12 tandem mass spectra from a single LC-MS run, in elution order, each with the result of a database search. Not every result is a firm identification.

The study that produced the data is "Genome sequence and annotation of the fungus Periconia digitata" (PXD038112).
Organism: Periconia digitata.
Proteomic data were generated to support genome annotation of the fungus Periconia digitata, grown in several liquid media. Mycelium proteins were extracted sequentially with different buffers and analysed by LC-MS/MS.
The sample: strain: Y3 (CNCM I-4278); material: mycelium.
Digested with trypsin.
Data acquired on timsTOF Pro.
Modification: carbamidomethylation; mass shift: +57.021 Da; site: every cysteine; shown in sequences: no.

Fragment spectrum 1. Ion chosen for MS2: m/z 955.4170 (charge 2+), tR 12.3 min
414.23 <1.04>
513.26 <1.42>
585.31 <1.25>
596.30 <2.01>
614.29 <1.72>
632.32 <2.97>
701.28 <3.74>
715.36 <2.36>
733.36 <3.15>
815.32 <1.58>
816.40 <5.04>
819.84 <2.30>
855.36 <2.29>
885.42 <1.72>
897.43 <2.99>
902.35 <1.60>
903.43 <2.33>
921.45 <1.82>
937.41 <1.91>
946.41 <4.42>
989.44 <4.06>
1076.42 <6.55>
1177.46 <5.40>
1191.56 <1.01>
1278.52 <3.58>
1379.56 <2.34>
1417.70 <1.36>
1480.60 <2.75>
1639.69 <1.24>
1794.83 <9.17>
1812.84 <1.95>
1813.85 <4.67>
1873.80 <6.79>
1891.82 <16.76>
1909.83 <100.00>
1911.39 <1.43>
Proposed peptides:
* SLASATTTTSSSNSS(ph)TAAGK	possible, 40%
* SLASATTTTSSSNS(ph)STAAGK	unlikely, 35%
* SLASATTTTSSSNSST(ph)AAGK	unlikely, 20%
Labelled peaks for the leading candidate:
414.23 <1.04> unassigned
513.26 <1.42> b6-18
585.31 <1.25> unassigned
596.30 <2.01> unassigned
614.29 <1.72> unassigned
632.32 <2.97> b7
701.28 <3.74> y7
715.36 <2.36> b8-18
733.36 <3.15> b8
815.32 <1.58> y8
816.40 <5.04> b9-18
819.84 <2.30> y17^2
855.36 <2.29> y18^2
885.42 <1.72> unassigned
897.43 <2.99> unassigned
902.35 <1.60> y9
903.43 <2.33> b10-18
921.45 <1.82> b10
937.41 <1.91> unassigned
946.41 <4.42> precursor-18^2
989.44 <4.06> unassigned
1076.42 <6.55> y11
1177.46 <5.40> y12
1191.56 <1.01> unassigned
1278.52 <3.58> y13
1379.56 <2.34> y14
1417.70 <1.36> unassigned
1480.60 <2.75> y15
1639.69 <1.24> unassigned
1794.83 <9.17> unassigned
1812.84 <1.95> unassigned
1813.85 <4.67> unassigned
1873.80 <6.79> unassigned
1891.82 <16.76> unassigned
1909.83 <100.00> precursor
1911.39 <1.43> unassigned

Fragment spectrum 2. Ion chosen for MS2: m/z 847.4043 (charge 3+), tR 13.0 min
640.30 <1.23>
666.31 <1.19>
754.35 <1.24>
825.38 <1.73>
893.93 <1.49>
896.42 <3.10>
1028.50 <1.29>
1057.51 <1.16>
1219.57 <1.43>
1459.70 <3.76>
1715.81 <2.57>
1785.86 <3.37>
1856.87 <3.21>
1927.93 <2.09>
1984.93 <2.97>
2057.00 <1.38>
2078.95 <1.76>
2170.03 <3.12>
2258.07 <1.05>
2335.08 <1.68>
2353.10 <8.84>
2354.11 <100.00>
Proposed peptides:
* SVPSGGAGAAAGGAAPAAGGAAEETKAEEK	probable, 90%
Chemical formula: C104H170N32O42
Cleavages seen: 8 of 29
Residues the ladder does not order: S1-V2, P3-S4, A11-A18, G19-K30
Labelled peaks:
640.30 <1.23> unassigned
666.31 <1.19> b9-18
754.35 <1.24> unassigned
825.38 <1.73> unassigned
893.93 <1.49> unassigned
896.42 <3.10> unassigned
1028.50 <1.29> y24^2
1057.51 <1.16> unassigned
1219.57 <1.43> y12
1459.70 <3.76> unassigned
1715.81 <2.57> unassigned
1785.86 <3.37> y20
1856.87 <3.21> y21
1927.93 <2.09> y22
1984.93 <2.97> y23
2057.00 <1.38> unassigned
2078.95 <1.76> unassigned
2170.03 <3.12> y26
2258.07 <1.05> unassigned
2335.08 <1.68> unassigned
2353.10 <8.84> unassigned
2354.11 <100.00> y28

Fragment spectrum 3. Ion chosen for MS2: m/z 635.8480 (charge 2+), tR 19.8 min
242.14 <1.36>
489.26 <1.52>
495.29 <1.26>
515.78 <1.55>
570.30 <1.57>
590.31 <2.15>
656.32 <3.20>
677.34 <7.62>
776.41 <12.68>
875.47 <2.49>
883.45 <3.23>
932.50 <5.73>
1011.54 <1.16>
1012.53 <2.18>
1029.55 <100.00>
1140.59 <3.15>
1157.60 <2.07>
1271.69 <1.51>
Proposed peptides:
* IQPGVVSTDLNK	confident, 99%
Chemical formula: C55H95N15O19
Cleavages seen: 8 of 11
Residues the ladder does not order: D9-K12
Labelled peaks:
242.14 <1.36> b2
489.26 <1.52> y4
495.29 <1.26> b5
515.78 <1.55> unassigned
570.30 <1.57> y11-18^2
590.31 <2.15> y5
656.32 <3.20> unassigned
677.34 <7.62> y6
776.41 <12.68> y7
875.47 <2.49> y8
883.45 <3.23> unassigned
932.50 <5.73> y9
1011.54 <1.16> y10-18
1012.53 <2.18> y10-17
1029.55 <100.00> y10
1140.59 <3.15> y11-17
1157.60 <2.07> y11
1271.69 <1.51> unassigned

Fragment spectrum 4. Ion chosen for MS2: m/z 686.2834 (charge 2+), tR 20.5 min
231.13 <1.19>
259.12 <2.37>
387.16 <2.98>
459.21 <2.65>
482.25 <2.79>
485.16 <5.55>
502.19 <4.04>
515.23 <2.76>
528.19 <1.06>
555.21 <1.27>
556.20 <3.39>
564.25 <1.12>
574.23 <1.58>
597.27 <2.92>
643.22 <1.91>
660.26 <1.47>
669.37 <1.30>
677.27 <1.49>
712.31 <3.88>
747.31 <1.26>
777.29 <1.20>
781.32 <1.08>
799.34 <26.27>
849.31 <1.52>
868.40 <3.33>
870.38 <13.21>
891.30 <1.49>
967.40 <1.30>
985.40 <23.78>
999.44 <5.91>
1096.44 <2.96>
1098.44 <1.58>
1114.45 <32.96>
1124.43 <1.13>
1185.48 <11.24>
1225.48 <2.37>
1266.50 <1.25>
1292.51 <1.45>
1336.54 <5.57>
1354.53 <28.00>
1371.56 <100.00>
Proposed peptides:
* WAEDASDDFSTK	confident, 99%
Chemical formula: C59H82N14O24
Cleavages seen: 9 of 11
Residues the ladder does not order: F9-S10
Labelled peaks:
231.13 <1.19> y2-17
259.12 <2.37> unassigned
387.16 <2.98> b3
459.21 <2.65> unassigned
482.25 <2.79> y4
485.16 <5.55> unassigned
502.19 <4.04> b4
515.23 <2.76> unassigned
528.19 <1.06> unassigned
555.21 <1.27> b5-18
556.20 <3.39> unassigned
564.25 <1.12> unassigned
574.23 <1.58> unassigned
597.27 <2.92> unassigned
643.22 <1.91> unassigned
660.26 <1.47> b6
669.37 <1.30> unassigned
677.27 <1.49> precursor-18^2
712.31 <3.88> y6
747.31 <1.26> unassigned
777.29 <1.20> unassigned
781.32 <1.08> y7-18
799.34 <26.27> y7
849.31 <1.52> unassigned
868.40 <3.33> unassigned
870.38 <13.21> y8
891.30 <1.49> unassigned
967.40 <1.30> y9-18
985.40 <23.78> y9
999.44 <5.91> unassigned
1096.44 <2.96> y10-18
1098.44 <1.58> unassigned
1114.45 <32.96> y10
1124.43 <1.13> b10
1185.48 <11.24> y11
1225.48 <2.37> b11
1266.50 <1.25> unassigned
1292.51 <1.45> unassigned
1336.54 <5.57> unassigned
1354.53 <28.00> unassigned
1371.56 <100.00> precursor

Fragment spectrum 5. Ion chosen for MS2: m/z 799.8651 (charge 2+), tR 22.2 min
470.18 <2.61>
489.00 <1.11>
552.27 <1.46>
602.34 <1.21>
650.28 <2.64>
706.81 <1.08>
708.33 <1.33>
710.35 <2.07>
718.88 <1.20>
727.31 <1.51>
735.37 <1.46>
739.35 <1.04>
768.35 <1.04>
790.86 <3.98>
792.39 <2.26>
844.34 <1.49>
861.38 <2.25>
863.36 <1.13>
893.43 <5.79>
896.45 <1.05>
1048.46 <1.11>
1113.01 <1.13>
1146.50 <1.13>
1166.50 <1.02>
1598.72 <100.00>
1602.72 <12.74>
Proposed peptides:
* SVLHDWPDDVCQK	likely, 75%
Labelled peaks:
470.18 <2.61> unassigned
489.00 <1.11> unassigned
552.27 <1.46> b5
602.34 <1.21> unassigned
650.28 <2.64> y10^2
706.81 <1.08> y11^2
708.33 <1.33> unassigned
710.35 <2.07> unassigned
718.88 <1.20> unassigned
727.31 <1.51> unassigned
735.37 <1.46> unassigned
739.35 <1.04> unassigned
768.35 <1.04> unassigned
790.86 <3.98> precursor-18^2
792.39 <2.26> unassigned
844.34 <1.49> y7-17
861.38 <2.25> y7
863.36 <1.13> unassigned
893.43 <5.79> unassigned
896.45 <1.05> unassigned
1048.46 <1.11> unassigned
1113.01 <1.13> unassigned
1146.50 <1.13> b10-18
1166.50 <1.02> unassigned
1598.72 <100.00> precursor
1602.72 <12.74> unassigned

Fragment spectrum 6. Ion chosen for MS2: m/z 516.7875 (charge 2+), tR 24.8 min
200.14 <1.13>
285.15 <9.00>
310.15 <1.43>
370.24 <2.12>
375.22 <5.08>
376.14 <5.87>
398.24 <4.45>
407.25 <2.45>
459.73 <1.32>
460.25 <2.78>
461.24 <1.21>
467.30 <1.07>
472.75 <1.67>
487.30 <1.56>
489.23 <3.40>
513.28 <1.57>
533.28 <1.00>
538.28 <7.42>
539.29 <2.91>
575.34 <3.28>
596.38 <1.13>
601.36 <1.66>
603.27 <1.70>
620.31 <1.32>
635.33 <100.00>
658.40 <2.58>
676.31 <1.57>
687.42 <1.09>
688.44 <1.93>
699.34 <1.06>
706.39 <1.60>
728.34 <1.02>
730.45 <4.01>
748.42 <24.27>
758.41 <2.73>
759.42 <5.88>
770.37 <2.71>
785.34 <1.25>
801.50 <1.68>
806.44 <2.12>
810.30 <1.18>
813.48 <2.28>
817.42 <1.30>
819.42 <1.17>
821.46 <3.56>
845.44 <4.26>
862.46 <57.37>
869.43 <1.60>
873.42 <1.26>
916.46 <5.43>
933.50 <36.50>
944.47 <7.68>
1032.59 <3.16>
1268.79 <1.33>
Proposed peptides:
* VANLPYDLK	confident, 99%
Chemical formula: C48H77N11O14
Cleavages seen: 6 of 8
Residues the ladder does not order: D7-K9
Labelled peaks:
200.14 <1.13> unassigned
285.15 <9.00> b3
310.15 <1.43> unassigned
370.24 <2.12> a4
375.22 <5.08> y3
376.14 <5.87> int. PYD
398.24 <4.45> b4
407.25 <2.45> unassigned
459.73 <1.32> unassigned
460.25 <2.78> unassigned
461.24 <1.21> unassigned
467.30 <1.07> unassigned
472.75 <1.67> unassigned
487.30 <1.56> unassigned
489.23 <3.40> unassigned
513.28 <1.57> unassigned
533.28 <1.00> unassigned
538.28 <7.42> y4
539.29 <2.91> unassigned
575.34 <3.28> unassigned
596.38 <1.13> unassigned
601.36 <1.66> unassigned
603.27 <1.70> unassigned
620.31 <1.32> unassigned
635.33 <100.00> y5
658.40 <2.58> unassigned
676.31 <1.57> unassigned
687.42 <1.09> unassigned
688.44 <1.93> unassigned
699.34 <1.06> unassigned
706.39 <1.60> unassigned
728.34 <1.02> unassigned
730.45 <4.01> unassigned
748.42 <24.27> y6
758.41 <2.73> unassigned
759.42 <5.88> unassigned
770.37 <2.71> unassigned
785.34 <1.25> unassigned
801.50 <1.68> unassigned
806.44 <2.12> unassigned
810.30 <1.18> unassigned
813.48 <2.28> unassigned
817.42 <1.30> unassigned
819.42 <1.17> unassigned
821.46 <3.56> unassigned
845.44 <4.26> y7-17
862.46 <57.37> y7
869.43 <1.60> b8-17
873.42 <1.26> unassigned
916.46 <5.43> y8-17
933.50 <36.50> y8
944.47 <7.68> unassigned
1032.59 <3.16> unassigned
1268.79 <1.33> unassigned

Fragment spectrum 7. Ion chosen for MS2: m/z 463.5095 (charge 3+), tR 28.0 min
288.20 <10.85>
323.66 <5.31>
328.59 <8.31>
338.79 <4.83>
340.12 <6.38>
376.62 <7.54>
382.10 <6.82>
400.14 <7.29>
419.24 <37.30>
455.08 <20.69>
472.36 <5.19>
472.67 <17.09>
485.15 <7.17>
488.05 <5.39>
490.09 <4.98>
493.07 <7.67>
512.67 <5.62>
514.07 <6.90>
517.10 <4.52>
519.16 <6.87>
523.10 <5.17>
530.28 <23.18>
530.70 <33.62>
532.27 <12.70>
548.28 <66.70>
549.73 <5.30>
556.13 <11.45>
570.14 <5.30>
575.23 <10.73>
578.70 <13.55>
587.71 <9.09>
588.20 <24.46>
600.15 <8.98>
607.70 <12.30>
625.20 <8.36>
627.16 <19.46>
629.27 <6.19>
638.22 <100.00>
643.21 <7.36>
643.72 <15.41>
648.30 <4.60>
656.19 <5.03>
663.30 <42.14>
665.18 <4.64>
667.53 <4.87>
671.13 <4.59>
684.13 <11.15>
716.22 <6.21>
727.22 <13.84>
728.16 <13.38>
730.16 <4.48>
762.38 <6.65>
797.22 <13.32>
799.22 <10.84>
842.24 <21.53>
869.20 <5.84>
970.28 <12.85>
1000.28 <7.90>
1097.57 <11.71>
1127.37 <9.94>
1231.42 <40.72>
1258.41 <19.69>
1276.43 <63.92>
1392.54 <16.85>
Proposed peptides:
* LTDDEVDEMIR plus an iron(III) ion in place of three protons (+52.911 Da), site not determined	probable, 90%
Labelled peaks:
288.20 <10.85> y2
323.66 <5.31> unassigned
328.59 <8.31> unassigned
338.79 <4.83> unassigned
340.12 <6.38> unassigned
376.62 <7.54> unassigned
382.10 <6.82> unassigned
400.14 <7.29> unassigned
419.24 <37.30> y3
455.08 <20.69> unassigned
472.36 <5.19> unassigned
472.67 <17.09> y7^2
485.15 <7.17> unassigned
488.05 <5.39> unassigned
490.09 <4.98> unassigned
493.07 <7.67> unassigned
512.67 <5.62> unassigned
514.07 <6.90> unassigned
517.10 <4.52> unassigned
519.16 <6.87> unassigned
523.10 <5.17> unassigned
530.28 <23.18> y4-18
530.70 <33.62> unassigned
532.27 <12.70> unassigned
548.28 <66.70> y4
549.73 <5.30> unassigned
556.13 <11.45> unassigned
570.14 <5.30> unassigned
575.23 <10.73> unassigned
578.70 <13.55> y9-18^2
587.71 <9.09> y9^2
588.20 <24.46> unassigned
600.15 <8.98> unassigned
607.70 <12.30> unassigned
625.20 <8.36> unassigned
627.16 <19.46> b5
629.27 <6.19> unassigned
638.22 <100.00> y10^2
643.21 <7.36> unassigned
643.72 <15.41> unassigned
648.30 <4.60> unassigned
656.19 <5.03> unassigned
663.30 <42.14> y5
665.18 <4.64> unassigned
667.53 <4.87> unassigned
671.13 <4.59> unassigned
684.13 <11.15> unassigned
716.22 <6.21> unassigned
727.22 <13.84> unassigned
728.16 <13.38> unassigned
730.16 <4.48> unassigned
762.38 <6.65> y6
797.22 <13.32> unassigned
799.22 <10.84> unassigned
842.24 <21.53> unassigned
869.20 <5.84> unassigned
970.28 <12.85> b8
1000.28 <7.90> unassigned
1097.57 <11.71> unassigned
1127.37 <9.94> unassigned
1231.42 <40.72> unassigned
1258.41 <19.69> y10-17
1276.43 <63.92> unassigned
1392.54 <16.85> unassigned

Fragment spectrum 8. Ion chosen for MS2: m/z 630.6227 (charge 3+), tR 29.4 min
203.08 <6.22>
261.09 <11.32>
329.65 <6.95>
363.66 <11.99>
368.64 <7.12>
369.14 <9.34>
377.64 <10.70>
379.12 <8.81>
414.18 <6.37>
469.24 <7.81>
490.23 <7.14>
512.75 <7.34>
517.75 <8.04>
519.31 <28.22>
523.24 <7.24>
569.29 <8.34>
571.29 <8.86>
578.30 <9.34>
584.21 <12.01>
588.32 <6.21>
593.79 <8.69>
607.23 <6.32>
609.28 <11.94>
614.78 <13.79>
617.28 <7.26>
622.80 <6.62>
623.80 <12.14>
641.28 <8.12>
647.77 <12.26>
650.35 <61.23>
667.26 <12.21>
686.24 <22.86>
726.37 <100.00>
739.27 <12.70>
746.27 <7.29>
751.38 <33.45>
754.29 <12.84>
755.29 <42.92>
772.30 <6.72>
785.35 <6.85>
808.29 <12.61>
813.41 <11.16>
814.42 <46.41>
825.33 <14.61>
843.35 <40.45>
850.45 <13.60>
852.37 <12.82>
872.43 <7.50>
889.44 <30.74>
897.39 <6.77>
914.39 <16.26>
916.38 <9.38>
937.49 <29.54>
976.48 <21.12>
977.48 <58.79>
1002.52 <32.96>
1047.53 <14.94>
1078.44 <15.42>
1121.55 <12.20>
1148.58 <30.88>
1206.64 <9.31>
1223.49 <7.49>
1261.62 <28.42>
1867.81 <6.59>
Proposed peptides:
* PADGNETSAAYYMALTSK	probable, 90%
Chemical formula: C81H124N20O30S
Cleavages seen: 6 of 17
Residues the ladder does not order: P1-S8, A14-K18
Labelled peaks:
203.08 <6.22> unassigned
261.09 <11.32> unassigned
329.65 <6.95> unassigned
363.66 <11.99> unassigned
368.64 <7.12> unassigned
369.14 <9.34> unassigned
377.64 <10.70> unassigned
379.12 <8.81> unassigned
414.18 <6.37> unassigned
469.24 <7.81> unassigned
490.23 <7.14> unassigned
512.75 <7.34> unassigned
517.75 <8.04> unassigned
519.31 <28.22> y5
523.24 <7.24> unassigned
569.29 <8.34> unassigned
571.29 <8.86> unassigned
578.30 <9.34> unassigned
584.21 <12.01> unassigned
588.32 <6.21> unassigned
593.79 <8.69> unassigned
607.23 <6.32> unassigned
609.28 <11.94> unassigned
614.78 <13.79> unassigned
617.28 <7.26> unassigned
622.80 <6.62> unassigned
623.80 <12.14> unassigned
641.28 <8.12> unassigned
647.77 <12.26> unassigned
650.35 <61.23> y6
667.26 <12.21> b7-18
686.24 <22.86> unassigned
726.37 <100.00> unassigned
739.27 <12.70> unassigned
746.27 <7.29> unassigned
751.38 <33.45> unassigned
754.29 <12.84> b8-18
755.29 <42.92> b8-17
772.30 <6.72> b8
785.35 <6.85> unassigned
808.29 <12.61> unassigned
813.41 <11.16> y7
814.42 <46.41> unassigned
825.33 <14.61> b9-18
843.35 <40.45> b9
850.45 <13.60> unassigned
852.37 <12.82> y16-18^2
872.43 <7.50> unassigned
889.44 <30.74> unassigned
897.39 <6.77> unassigned
914.39 <16.26> b10
916.38 <9.38> unassigned
937.49 <29.54> unassigned
976.48 <21.12> y8
977.48 <58.79> unassigned
1002.52 <32.96> unassigned
1047.53 <14.94> y9
1078.44 <15.42> unassigned
1121.55 <12.20> unassigned
1148.58 <30.88> unassigned
1206.64 <9.31> unassigned
1223.49 <7.49> b12-17
1261.62 <28.42> unassigned
1867.81 <6.59> unassigned

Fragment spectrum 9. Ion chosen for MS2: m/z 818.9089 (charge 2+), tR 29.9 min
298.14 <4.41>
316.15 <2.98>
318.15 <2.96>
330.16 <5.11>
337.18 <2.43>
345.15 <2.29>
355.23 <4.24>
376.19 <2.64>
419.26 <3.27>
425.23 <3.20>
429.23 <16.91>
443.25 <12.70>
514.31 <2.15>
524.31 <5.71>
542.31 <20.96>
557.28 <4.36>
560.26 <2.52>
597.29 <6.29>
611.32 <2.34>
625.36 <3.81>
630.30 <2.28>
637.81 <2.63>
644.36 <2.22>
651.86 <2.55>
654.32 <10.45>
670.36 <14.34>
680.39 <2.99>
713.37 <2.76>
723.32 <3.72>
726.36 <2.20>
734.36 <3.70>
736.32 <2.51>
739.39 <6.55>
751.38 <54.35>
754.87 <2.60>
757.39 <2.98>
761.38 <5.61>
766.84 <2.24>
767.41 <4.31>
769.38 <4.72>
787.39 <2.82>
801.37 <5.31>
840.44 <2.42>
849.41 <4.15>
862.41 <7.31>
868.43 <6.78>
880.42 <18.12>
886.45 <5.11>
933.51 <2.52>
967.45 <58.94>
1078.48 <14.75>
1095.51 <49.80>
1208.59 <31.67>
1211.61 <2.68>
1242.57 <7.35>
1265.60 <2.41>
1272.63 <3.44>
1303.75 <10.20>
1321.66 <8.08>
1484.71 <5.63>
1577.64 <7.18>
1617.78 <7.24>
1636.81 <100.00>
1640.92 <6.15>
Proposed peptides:
* VSEILQSEPGMTFAK	confident, 99%
Chemical formula: C72H117N17O24S
Cleavages seen: 9 of 14
Residues the ladder does not order: S2-E3, M11-K15
Labelled peaks:
298.14 <4.41> b3-18
316.15 <2.98> b3
318.15 <2.96> unassigned
330.16 <5.11> int. SEI
337.18 <2.43> unassigned
345.15 <2.29> unassigned
355.23 <4.24> int. ILQ
376.19 <2.64> y7^2
419.26 <3.27> unassigned
425.23 <3.20> unassigned
429.23 <16.91> b4
443.25 <12.70> int. SEIL
514.31 <2.15> unassigned
524.31 <5.71> b5-18
542.31 <20.96> b5
557.28 <4.36> unassigned
560.26 <2.52> unassigned
597.29 <6.29> y5
611.32 <2.34> unassigned
625.36 <3.81> unassigned
630.30 <2.28> unassigned
637.81 <2.63> unassigned
644.36 <2.22> unassigned
651.86 <2.55> unassigned
654.32 <10.45> y6
670.36 <14.34> b6
680.39 <2.99> unassigned
713.37 <2.76> unassigned
723.32 <3.72> unassigned
726.36 <2.20> unassigned
734.36 <3.70> unassigned
736.32 <2.51> unassigned
739.39 <6.55> b7-18
751.38 <54.35> y7
754.87 <2.60> unassigned
757.39 <2.98> unassigned
761.38 <5.61> unassigned
766.84 <2.24> unassigned
767.41 <4.31> unassigned
769.38 <4.72> y14^2
787.39 <2.82> unassigned
801.37 <5.31> unassigned
840.44 <2.42> unassigned
849.41 <4.15> unassigned
862.41 <7.31> y8-18
868.43 <6.78> b8-18
880.42 <18.12> y8
886.45 <5.11> b8
933.51 <2.52> unassigned
967.45 <58.94> y9
1078.48 <14.75> y10-17
1095.51 <49.80> y10
1208.59 <31.67> y11
1211.61 <2.68> unassigned
1242.57 <7.35> unassigned
1265.60 <2.41> unassigned
1272.63 <3.44> unassigned
1303.75 <10.20> unassigned
1321.66 <8.08> y12
1484.71 <5.63> unassigned
1577.64 <7.18> unassigned
1617.78 <7.24> unassigned
1636.81 <100.00> precursor
1640.92 <6.15> unassigned

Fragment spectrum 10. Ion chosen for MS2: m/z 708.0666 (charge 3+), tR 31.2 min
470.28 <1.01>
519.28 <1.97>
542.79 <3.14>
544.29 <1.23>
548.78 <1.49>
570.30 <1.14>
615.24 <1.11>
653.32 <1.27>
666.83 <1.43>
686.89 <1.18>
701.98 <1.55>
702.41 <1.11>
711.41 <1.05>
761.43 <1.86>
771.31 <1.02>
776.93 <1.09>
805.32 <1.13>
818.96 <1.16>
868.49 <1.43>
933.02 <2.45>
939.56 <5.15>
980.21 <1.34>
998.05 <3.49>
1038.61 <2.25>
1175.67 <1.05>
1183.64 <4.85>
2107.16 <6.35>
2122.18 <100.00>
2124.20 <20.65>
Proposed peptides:
* KETVINYVHVPLQLVGQGK	probable, 90%
Chemical formula: C97H160N26O27
Cleavages seen: 5 of 18
Residues the ladder does not order: K1-E2, T3-V8, P11-Q13, L14-K19
Labelled peaks:
470.28 <1.01> y9^2
519.28 <1.97> unassigned
542.79 <3.14> b9^2
544.29 <1.23> unassigned
548.78 <1.49> unassigned
570.30 <1.14> unassigned
615.24 <1.11> unassigned
653.32 <1.27> unassigned
666.83 <1.43> unassigned
686.89 <1.18> unassigned
701.98 <1.55> unassigned
702.41 <1.11> precursor-17^3
711.41 <1.05> unassigned
761.43 <1.86> b13^2
771.31 <1.02> unassigned
776.93 <1.09> unassigned
805.32 <1.13> unassigned
818.96 <1.16> unassigned
868.49 <1.43> unassigned
933.02 <2.45> y17^2
939.56 <5.15> y9
980.21 <1.34> unassigned
998.05 <3.49> unassigned
1038.61 <2.25> y10
1175.67 <1.05> y11
1183.64 <4.85> b10
2107.16 <6.35> unassigned
2122.18 <100.00> precursor
2124.20 <20.65> unassigned

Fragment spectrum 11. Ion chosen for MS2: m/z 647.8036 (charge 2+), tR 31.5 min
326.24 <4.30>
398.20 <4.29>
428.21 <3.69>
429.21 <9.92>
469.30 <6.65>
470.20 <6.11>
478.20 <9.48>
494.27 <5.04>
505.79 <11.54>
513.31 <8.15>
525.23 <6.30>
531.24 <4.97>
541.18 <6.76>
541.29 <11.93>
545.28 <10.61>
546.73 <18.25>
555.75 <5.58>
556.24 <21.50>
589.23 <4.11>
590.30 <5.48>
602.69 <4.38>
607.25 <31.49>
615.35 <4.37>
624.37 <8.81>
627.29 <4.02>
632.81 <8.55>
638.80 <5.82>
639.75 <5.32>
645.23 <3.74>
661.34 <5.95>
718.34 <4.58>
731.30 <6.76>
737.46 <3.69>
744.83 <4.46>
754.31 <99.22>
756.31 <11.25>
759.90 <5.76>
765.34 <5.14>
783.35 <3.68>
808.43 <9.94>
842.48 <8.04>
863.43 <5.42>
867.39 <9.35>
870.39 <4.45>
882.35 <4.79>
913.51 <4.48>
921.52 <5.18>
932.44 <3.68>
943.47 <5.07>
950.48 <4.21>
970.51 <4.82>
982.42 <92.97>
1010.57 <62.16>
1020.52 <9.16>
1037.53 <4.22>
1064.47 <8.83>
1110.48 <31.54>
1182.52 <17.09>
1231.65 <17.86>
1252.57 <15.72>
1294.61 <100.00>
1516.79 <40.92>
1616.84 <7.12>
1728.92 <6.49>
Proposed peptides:
* LAQDLFEDMGR	confident, 99%
Chemical formula: C55H87N15O19S
Cleavages seen: 7 of 10
Residues the ladder does not order: L1-A2, M9-R11
Labelled peaks:
326.24 <4.30> unassigned
398.20 <4.29> unassigned
428.21 <3.69> b4
429.21 <9.92> unassigned
469.30 <6.65> unassigned
470.20 <6.11> unassigned
478.20 <9.48> y4
494.27 <5.04> unassigned
505.79 <11.54> unassigned
513.31 <8.15> unassigned
525.23 <6.30> unassigned
531.24 <4.97> unassigned
541.18 <6.76> unassigned
541.29 <11.93> b5
545.28 <10.61> unassigned
546.73 <18.25> y9-18^2
555.75 <5.58> y9^2
556.24 <21.50> unassigned
589.23 <4.11> y5-18
590.30 <5.48> unassigned
602.69 <4.38> unassigned
607.25 <31.49> y5
615.35 <4.37> unassigned
624.37 <8.81> unassigned
627.29 <4.02> unassigned
632.81 <8.55> unassigned
638.80 <5.82> precursor-18^2
639.75 <5.32> unassigned
645.23 <3.74> unassigned
661.34 <5.95> unassigned
718.34 <4.58> unassigned
731.30 <6.76> unassigned
737.46 <3.69> unassigned
744.83 <4.46> unassigned
754.31 <99.22> y6
756.31 <11.25> unassigned
759.90 <5.76> unassigned
765.34 <5.14> unassigned
783.35 <3.68> unassigned
808.43 <9.94> unassigned
842.48 <8.04> unassigned
863.43 <5.42> unassigned
867.39 <9.35> y7
870.39 <4.45> unassigned
882.35 <4.79> unassigned
913.51 <4.48> unassigned
921.52 <5.18> unassigned
932.44 <3.68> b8
943.47 <5.07> unassigned
950.48 <4.21> unassigned
970.51 <4.82> unassigned
982.42 <92.97> y8
1010.57 <62.16> unassigned
1020.52 <9.16> unassigned
1037.53 <4.22> unassigned
1064.47 <8.83> unassigned
1110.48 <31.54> y9
1182.52 <17.09> unassigned
1231.65 <17.86> unassigned
1252.57 <15.72> unassigned
1294.61 <100.00> unassigned
1516.79 <40.92> unassigned
1616.84 <7.12> unassigned
1728.92 <6.49> unassigned

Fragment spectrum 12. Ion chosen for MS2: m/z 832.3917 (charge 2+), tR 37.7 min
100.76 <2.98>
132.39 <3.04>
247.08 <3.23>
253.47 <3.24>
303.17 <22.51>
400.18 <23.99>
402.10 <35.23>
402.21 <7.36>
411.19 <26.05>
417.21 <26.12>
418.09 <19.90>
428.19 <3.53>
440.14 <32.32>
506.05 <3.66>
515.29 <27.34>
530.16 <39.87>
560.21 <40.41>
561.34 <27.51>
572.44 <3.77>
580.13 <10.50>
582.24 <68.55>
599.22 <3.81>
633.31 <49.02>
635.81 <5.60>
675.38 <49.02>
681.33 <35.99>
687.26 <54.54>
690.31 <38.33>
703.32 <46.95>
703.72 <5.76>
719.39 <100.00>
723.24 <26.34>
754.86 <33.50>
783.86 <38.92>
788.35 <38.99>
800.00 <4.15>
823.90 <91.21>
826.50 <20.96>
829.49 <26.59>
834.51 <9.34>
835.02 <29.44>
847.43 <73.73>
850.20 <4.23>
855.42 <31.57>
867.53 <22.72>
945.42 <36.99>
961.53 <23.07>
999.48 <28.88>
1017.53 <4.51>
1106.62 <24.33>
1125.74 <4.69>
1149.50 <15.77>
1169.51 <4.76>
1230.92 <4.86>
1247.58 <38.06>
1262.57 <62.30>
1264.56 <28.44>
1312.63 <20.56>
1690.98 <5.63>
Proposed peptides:
* VADNCSGLQGFLVFH	possible, 40%
Labelled peaks:
100.76 <2.98> unassigned
132.39 <3.04> unassigned
247.08 <3.23> unassigned
253.47 <3.24> unassigned
303.17 <22.51> unassigned
400.18 <23.99> b4
402.10 <35.23> unassigned
402.21 <7.36> y3
411.19 <26.05> unassigned
417.21 <26.12> unassigned
418.09 <19.90> unassigned
428.19 <3.53> unassigned
440.14 <32.32> unassigned
506.05 <3.66> unassigned
515.29 <27.34> y4
530.16 <39.87> unassigned
560.21 <40.41> b5
561.34 <27.51> unassigned
572.44 <3.77> unassigned
580.13 <10.50> unassigned
582.24 <68.55> unassigned
599.22 <3.81> unassigned
633.31 <49.02> unassigned
635.81 <5.60> unassigned
675.38 <49.02> unassigned
681.33 <35.99> y12-17^2
687.26 <54.54> unassigned
690.31 <38.33> unassigned
703.32 <46.95> unassigned
703.72 <5.76> unassigned
719.39 <100.00> y6
723.24 <26.34> unassigned
754.86 <33.50> unassigned
783.86 <38.92> unassigned
788.35 <38.99> unassigned
800.00 <4.15> unassigned
823.90 <91.21> unassigned
826.50 <20.96> unassigned
829.49 <26.59> unassigned
834.51 <9.34> unassigned
835.02 <29.44> unassigned
847.43 <73.73> y7
850.20 <4.23> unassigned
855.42 <31.57> unassigned
867.53 <22.72> unassigned
945.42 <36.99> b9
961.53 <23.07> unassigned
999.48 <28.88> unassigned
1017.53 <4.51> unassigned
1106.62 <24.33> unassigned
1125.74 <4.69> unassigned
1149.50 <15.77> b11
1169.51 <4.76> unassigned
1230.92 <4.86> unassigned
1247.58 <38.06> y11-17
1262.57 <62.30> b12
1264.56 <28.44> unassigned
1312.63 <20.56> unassigned
1690.98 <5.63> unassigned